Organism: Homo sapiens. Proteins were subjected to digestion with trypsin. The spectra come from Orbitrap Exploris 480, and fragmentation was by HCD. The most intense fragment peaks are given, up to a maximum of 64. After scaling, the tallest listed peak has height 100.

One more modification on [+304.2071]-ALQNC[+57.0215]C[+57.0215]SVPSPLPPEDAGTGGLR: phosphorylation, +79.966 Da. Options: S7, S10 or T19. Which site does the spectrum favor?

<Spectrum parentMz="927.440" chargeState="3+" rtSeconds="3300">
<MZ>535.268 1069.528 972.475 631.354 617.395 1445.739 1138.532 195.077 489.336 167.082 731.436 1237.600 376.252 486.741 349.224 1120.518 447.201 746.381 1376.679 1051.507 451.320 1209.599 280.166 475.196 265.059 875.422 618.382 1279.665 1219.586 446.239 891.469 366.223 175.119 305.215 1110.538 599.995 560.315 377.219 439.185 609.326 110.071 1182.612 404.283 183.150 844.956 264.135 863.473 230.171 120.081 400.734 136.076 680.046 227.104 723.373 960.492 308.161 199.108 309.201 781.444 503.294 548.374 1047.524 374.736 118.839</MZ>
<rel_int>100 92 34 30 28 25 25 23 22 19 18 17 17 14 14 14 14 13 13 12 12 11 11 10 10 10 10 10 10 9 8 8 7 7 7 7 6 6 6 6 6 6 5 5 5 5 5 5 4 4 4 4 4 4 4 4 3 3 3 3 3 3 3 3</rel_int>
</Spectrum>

The ions b7 at 1138.532 and b8 at 1237.600 fit S10 and not S7. The assignment to S10 agrees with y11(2+) at 535.268, y10 at 972.475 and y11 at 1069.528, while the assignment to T19 does not. S10 is the modified position, so the peptide reads [+304.2071]-ALQNC[+57.0215]C[+57.0215]SVPS[+79.9663]PLPPEDAGTGGLR.

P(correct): 99%
Fragment matches:
175.12 y1
199.11 int(PE-CO)
227.10 int(PE)
265.06 int(PS[+79.9663])
305.22 cleaved tag
376.25 b1
439.19 int(PPED)
475.20 int(PS[+79.9663]PL)
486.74 y10(2+)
489.34 b2
503.29 y5
535.27 y11(2+)
560.32 y6
617.40 b3
631.35 y7
723.37 y15-H3PO4(2+)
731.44 b4
746.38 y8
863.47 a5
875.42 y9
891.47 b5
972.48 y10
1051.51 b6
1069.53 y11
1110.54 a7
1120.52 b7-H2O
1138.53 b7
1182.61 y12
1209.60 a8
1219.59 b8-H2O
1237.60 b8
1279.67 y13
1445.74 y15-H3PO4